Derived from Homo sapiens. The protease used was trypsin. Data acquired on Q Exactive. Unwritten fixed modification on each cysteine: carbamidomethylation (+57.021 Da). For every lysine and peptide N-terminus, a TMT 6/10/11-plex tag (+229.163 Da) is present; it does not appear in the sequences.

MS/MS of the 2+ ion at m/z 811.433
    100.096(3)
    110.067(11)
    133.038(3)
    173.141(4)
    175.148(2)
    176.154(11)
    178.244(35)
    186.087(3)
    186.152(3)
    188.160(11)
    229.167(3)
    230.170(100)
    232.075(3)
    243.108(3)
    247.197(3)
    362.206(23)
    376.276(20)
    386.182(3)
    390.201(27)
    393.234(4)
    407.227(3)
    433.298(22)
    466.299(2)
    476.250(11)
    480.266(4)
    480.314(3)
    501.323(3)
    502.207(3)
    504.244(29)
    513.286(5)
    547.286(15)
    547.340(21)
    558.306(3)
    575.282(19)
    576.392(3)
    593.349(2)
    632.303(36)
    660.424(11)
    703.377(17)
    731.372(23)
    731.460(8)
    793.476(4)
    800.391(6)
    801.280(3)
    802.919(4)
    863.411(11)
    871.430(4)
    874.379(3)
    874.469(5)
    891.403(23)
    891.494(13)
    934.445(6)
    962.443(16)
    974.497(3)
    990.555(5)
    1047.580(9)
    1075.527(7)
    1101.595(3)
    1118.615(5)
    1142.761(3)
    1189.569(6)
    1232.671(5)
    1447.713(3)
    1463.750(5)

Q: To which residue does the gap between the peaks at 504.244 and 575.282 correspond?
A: Gap 71.038: alanine (A), residue mass 71.037.

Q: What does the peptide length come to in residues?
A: Peptide length = 11 residues.

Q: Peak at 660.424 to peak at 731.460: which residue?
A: The gap is 71.036, which matches alanine (A), residue mass 71.037.

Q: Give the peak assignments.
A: 230.17 intact tag, 632.30 b4, 504.24 b2, 390.20 b1, 362.21 a1, 731.37 b5, 891.40 b6, 433.30 y2, 547.34 y3, 376.28 y1, 575.28 b3, 703.38 a5, 962.44 b7, 547.29 a3, 891.49 y6, 660.42 y4, 476.25 a2, 863.41 a6, 1047.58 y8, 731.46 y5, 1075.53 b8, 934.45 a7, 1189.57 b9, 874.47 y6-17, 1232.67 y10, 990.56 y7, 1118.62 y9, 802.92 p-17^2, 243.11 int NAG, 232.08 int CA, 874.38 b6-17, 1101.60 y9-17, 186.09 int NA

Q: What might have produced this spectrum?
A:
1) CNAGVCALNGK (0.99)

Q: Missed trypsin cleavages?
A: Zero.

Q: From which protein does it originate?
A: Influenza virus NS1A-binding protein (IVNS1ABP, Q9Y6Y0), residues 454 to 464.

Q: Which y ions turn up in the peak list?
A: y1, y2, y3, y4, y5, y6, y7, y8, y9 and y10.